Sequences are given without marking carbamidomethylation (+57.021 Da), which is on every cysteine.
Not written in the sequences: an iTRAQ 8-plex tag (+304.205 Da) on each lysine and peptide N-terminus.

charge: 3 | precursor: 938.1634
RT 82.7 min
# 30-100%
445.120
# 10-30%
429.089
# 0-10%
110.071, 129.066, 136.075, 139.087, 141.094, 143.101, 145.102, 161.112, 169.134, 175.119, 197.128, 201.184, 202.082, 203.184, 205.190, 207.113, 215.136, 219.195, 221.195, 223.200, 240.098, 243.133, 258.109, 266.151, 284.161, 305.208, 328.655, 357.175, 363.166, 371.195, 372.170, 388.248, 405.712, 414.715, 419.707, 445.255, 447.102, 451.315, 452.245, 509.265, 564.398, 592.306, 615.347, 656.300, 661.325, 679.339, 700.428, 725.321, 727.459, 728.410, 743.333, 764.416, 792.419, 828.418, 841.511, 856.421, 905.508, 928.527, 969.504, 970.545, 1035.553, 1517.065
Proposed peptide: M(ox)GM(ox)SIIEQLDPVSFSNYLK
Probability: 0.99
Mods: oxidation on M1 and oxidation on M3 | Intensity explained: 23% | Bonds covered: 11 of 18 | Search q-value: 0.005
Explained peaks: 136.075 = immonium Y | 305.208 = intact tag | 451.315 = y1 | 452.245 = b1 | 509.265 = b2 | 564.398 = y2 | 592.306 = b3-64 | 656.300 = b3 | 679.339 = b4-64 | 725.321 = b4-18 | 727.459 = y3 | 743.333 = b4 | 792.419 = b5-64 | 828.418 = a5 | 841.511 = y4 | 856.421 = b5 | 905.508 = b6-64 | 928.527 = y5 | 969.504 = b6 | 1035.553 = y15^2+

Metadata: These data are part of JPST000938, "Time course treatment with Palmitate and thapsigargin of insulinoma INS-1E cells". The sample was prepared from Rattus rattus. Conditions of this sample: material: INS-1E insulinoma cells; strain: INS-1E. Proteolysis was carried out with trypsin. Precursors were fragmented using HCD; instrument: LTQ Orbitrap Velos.